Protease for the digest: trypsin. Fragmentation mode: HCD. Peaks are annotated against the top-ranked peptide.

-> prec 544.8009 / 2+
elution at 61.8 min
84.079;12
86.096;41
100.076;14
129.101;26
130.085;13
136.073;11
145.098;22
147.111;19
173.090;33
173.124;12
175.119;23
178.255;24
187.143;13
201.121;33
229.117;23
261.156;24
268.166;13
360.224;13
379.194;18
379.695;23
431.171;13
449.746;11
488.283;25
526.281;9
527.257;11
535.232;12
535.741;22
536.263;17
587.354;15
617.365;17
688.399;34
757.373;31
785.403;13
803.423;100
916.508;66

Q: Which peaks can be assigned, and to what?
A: 147.11 y1 +K, 261.16 y3 +GG, 360.22 y4 +V, 488.28 y5 +Q, 587.35 y6 +V, 688.40 y7 +T, 803.42 y8 +D, 916.51 y9 +L, 173.09 b2 +AT, 129.10 y1-H2O, 130.09 y1-NH3, 268.17 b3-H2O, 145.10 a2, 229.12 int(LD), 84.08 imm(K-NH3), 86.10 imm(L/I)

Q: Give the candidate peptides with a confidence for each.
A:
1) ATLDTVQVGGK | secure

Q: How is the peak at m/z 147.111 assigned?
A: That peak, m/z 147.111, is y1: the last residue (K), charge 1+.

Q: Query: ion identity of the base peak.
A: What appears at m/z 803.423 is y8, namely the last 8 residues (DTVQVGGK), charge 1+.

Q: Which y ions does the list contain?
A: y1, y3, y4, y5, y6, y7, y8 and y9.

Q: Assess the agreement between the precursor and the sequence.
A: Referenced to the computed m/z of 544.8009, the error is -0.1 ppm.